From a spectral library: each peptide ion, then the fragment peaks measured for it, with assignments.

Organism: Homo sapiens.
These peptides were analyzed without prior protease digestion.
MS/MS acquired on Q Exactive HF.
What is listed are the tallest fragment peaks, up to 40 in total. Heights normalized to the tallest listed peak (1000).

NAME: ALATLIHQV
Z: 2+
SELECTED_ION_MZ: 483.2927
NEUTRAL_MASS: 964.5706
m/z       rel_int   label
=============================
781.460   236       y7
763.448   45        y7-H2O
756.372   34
710.419   112       y6
664.380   114
609.373   31        y5
593.344   33
536.320   137
508.326   29
496.289   117       y4
383.205   416       y3
379.210   26        IHQ internal
364.236   56        LIH internal
339.203   29        b4-H2O
286.177   26        LAT internal
268.166   47        LAT-H2O internal
266.125   171       HQ internal
256.166   61        b3
251.151   76        IH internal
246.145   80        y2
229.119   46        y2-NH3
219.150   27
213.160   24
208.815   101
185.166   51
185.129   551       b2
182.082   46
173.093   49        AT internal
166.087   98
157.134   1000      a2
143.118   49
136.076   47
132.102   60
129.103   61
120.081   154
118.087   50        y1
110.072   139       imm H
86.097    825       imm L/I
72.082    197       imm V
70.066    104
END
Estimated confidence: very strong

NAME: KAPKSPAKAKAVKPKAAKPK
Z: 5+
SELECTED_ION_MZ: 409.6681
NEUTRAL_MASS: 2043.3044
m/z       rel_int   label
=============================
2009.274  177
1916.217  210       y19
1845.183  181       y18
1640.952  172
1620.036  183       y16
1602.024  410       b16
1585.006  188       b16-NH3
1570.882  300
1533.002  1000      y15
1514.988  509
1236.818  105       y12
1037.681  111       y10
881.534   150
818.413   420
739.484   351       y7
666.430   89
541.018   80
514.335   115       y5
496.326   183       PAKAK internal
495.292   131       b5-NH3
485.264   58
477.282   111
425.288   123       b4
418.254   92
406.465   77
406.014   63
400.230   130
399.730   77
384.224   80        APKS internal
374.163   59
297.193   137       b3
248.114   155
244.166   187       y2
226.156   616       y2-H2O
200.140   141       b2
183.113   79        b2-NH3
173.129   110
155.118   107
147.113   66        y1
141.102   65
END
Estimated confidence: very strong

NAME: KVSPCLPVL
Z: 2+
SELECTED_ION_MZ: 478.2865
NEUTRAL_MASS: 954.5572
m/z       rel_int   label
=============================
824.469   53        b8
796.480   23        a8
628.350   1000      b6
600.354   64        a6
585.444   16
571.953   18
515.265   99        b5
484.258   22
401.816   17
401.186   57        SPCL internal
373.191   30
363.203   27        b7^2+
343.197   21
335.390   13
328.223   77        y3
315.203   19        b3
314.172   15
314.153   57        PCL internal
300.680   21
283.223   13
234.882   14
201.124   16
201.070   13        PC internal
200.140   24
197.129   121       PV internal
184.074   21
173.128   82
171.113   19
169.134   124       PV-CO internal
166.086   24
151.093   12
140.548   13
132.168   13
132.102   334       y1
129.102   70
120.081   49
86.097    443       imm L/I
84.082    71        imm K-NH3
72.082    66        imm V
70.066    721       imm P
END
Estimated confidence: strong